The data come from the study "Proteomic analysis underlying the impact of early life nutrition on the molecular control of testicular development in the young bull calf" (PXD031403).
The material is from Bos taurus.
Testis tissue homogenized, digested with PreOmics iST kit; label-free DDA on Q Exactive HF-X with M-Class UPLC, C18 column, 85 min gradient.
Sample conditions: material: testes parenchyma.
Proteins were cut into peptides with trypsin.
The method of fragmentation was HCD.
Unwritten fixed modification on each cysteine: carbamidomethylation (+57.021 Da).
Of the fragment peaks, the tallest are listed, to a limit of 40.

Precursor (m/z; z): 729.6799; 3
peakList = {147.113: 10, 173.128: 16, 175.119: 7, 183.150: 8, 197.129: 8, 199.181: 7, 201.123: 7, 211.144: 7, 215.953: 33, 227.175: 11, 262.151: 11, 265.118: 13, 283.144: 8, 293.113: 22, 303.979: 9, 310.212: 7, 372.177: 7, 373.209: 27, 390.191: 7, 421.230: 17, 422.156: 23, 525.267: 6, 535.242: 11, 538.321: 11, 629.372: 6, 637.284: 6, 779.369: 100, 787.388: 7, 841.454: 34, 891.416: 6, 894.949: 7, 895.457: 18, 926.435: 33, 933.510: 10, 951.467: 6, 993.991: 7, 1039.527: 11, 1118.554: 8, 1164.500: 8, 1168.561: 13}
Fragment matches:
m/z 147.11: y1
m/z 197.13: b2
m/z 310.21: b3
m/z 373.21: y3
m/z 538.32: b5
m/z 787.39: y7
m/z 895.46: b8
m/z 1164.50: y10
Assignment: PVIVEPMEQFDDEDGLPEK, high
Mods: none
Share of listed intensity explained: 17%
Bonds covered: 8 of 18
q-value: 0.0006
Taxon: Bos taurus